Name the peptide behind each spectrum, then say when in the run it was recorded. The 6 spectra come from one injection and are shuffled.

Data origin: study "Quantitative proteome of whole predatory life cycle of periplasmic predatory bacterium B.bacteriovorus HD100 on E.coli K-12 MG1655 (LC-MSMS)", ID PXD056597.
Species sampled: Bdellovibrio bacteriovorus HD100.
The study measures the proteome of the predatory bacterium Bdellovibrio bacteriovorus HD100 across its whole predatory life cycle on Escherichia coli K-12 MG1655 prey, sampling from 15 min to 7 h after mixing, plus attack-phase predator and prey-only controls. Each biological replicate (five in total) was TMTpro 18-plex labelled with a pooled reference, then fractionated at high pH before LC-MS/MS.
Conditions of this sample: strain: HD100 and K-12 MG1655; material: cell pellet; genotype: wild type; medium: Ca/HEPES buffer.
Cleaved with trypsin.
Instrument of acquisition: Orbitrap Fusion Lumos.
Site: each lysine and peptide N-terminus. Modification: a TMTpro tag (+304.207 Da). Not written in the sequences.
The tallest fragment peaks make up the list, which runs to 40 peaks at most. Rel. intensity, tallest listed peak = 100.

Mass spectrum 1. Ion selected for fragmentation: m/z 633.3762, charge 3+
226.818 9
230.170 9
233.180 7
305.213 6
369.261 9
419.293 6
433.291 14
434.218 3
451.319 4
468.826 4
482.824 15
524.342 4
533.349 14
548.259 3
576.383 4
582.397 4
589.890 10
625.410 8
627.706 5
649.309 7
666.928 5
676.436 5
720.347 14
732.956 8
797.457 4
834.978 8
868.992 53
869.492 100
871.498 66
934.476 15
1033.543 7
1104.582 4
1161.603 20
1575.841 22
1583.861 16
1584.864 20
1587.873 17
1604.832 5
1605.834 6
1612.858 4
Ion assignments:
y4 434.218
y5 548.259
y6 649.309
y7 720.347
y9 934.476
y10 1033.543
y11 1104.582
y12 1161.603
b1^2 369.261
b3^2 433.291
b4^2 482.824
b5^2 533.349
b6^2 589.890
b7^2 625.410
b9^2 732.956
b5-H2O^2 524.342
b8-H2O^2 666.928
precursor-NH3^3 627.706
intact tag 305.213
Match: KGAVTIATNMAGR
Posterior probability: 0.99
Recorded at 55.0 min

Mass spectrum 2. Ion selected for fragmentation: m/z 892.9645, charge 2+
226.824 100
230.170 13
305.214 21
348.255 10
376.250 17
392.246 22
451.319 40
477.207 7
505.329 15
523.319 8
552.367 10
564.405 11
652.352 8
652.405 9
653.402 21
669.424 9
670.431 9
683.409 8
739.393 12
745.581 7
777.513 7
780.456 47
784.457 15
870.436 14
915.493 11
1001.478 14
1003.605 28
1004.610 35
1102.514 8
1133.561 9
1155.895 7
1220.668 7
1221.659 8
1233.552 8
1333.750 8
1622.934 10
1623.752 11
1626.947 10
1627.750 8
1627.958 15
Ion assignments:
y1 451.319
y2 552.367
y3 683.409
y4 784.457
y5 915.493
y7 1133.561
b1 376.250
b2 523.319
b3 652.352
b4 739.393
b5 870.436
b6 1001.478
b7 1102.514
b8 1233.552
a1 348.255
intact tag 305.214
Match: AFESMMTMTK
Posterior probability: 0.99
Recorded at 79.5 min

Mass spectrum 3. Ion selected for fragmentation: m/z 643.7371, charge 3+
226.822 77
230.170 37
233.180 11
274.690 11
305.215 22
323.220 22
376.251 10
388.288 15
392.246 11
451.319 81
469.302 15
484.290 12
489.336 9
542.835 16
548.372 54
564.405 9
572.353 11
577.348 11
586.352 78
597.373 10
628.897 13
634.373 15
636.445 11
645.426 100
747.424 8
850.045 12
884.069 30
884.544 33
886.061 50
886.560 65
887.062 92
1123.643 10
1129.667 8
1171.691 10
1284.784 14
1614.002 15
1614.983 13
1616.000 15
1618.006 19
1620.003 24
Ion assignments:
y1 451.319
y2 548.372
y2^2 274.690
y3 645.426
y3^2 323.220
b3^2 469.302
b4^2 542.835
b5 1171.691
b5^2 586.352
b6 1284.784
b5-H2O^2 577.348
intact tag 305.215
Match: KAEFSLPPK
Posterior probability: 0.98
Recorded at 64.0 min

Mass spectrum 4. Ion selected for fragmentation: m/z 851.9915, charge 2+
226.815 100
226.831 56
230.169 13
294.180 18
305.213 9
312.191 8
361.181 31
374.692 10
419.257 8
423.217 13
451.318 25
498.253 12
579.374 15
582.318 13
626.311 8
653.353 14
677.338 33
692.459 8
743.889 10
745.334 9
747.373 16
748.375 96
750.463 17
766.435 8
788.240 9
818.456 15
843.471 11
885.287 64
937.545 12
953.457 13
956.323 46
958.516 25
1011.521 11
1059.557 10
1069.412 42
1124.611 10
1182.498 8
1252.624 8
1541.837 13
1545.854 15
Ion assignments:
y1 451.318
y2 579.374
y3 692.459
y5 937.545
b1 419.257
b2 582.318
b3 653.353
b4 766.435
b6 1011.521
b7 1124.611
precursor-NH3^2 843.471
intact tag 305.213
Match: NYAINMLQK
Posterior probability: 0.99
Recorded at 70.9 min

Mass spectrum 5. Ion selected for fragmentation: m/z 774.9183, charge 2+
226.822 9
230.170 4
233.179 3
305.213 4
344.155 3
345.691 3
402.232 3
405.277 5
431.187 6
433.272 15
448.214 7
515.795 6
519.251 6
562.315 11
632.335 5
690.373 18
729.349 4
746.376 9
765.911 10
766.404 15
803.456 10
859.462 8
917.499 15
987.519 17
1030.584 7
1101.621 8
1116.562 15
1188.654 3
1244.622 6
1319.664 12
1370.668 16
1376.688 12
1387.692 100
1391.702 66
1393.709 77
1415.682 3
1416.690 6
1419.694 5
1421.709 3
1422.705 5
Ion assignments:
y4 448.214
y5 519.251
y6 632.335
y7 746.376
y8 859.462
y9 987.519
y10 1116.562
b1 433.272
b2 562.315
b3 690.373
b4 803.456
b5 917.499
b6 1030.584
b7 1101.621
b8 1188.654
y3-NH3 344.155
y4-NH3 431.187
y7-NH3 729.349
a1 405.277
precursor-H2O^2 765.911
precursor-NH3^2 766.404
intact tag 305.213
Match: QEQINLASGER
Posterior probability: 0.99
Recorded at 45.1 min

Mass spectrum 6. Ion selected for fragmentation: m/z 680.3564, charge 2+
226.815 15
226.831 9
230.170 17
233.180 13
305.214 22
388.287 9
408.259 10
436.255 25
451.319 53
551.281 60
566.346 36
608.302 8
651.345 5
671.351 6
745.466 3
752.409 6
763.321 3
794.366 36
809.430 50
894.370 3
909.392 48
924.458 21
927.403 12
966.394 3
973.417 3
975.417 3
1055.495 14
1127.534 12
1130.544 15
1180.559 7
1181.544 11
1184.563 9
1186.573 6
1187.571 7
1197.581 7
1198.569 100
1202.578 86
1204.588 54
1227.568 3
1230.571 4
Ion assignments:
y1 451.319
y2 566.346
y4 752.409
y5 809.430
y6 924.458
b1 436.255
b2 551.281
b3 608.302
b5 794.366
b6 909.392
a1 408.259
precursor-H2O^2 671.351
intact tag 305.214
Match: MDGADDK
Posterior probability: 0.99
Recorded at 40.9 min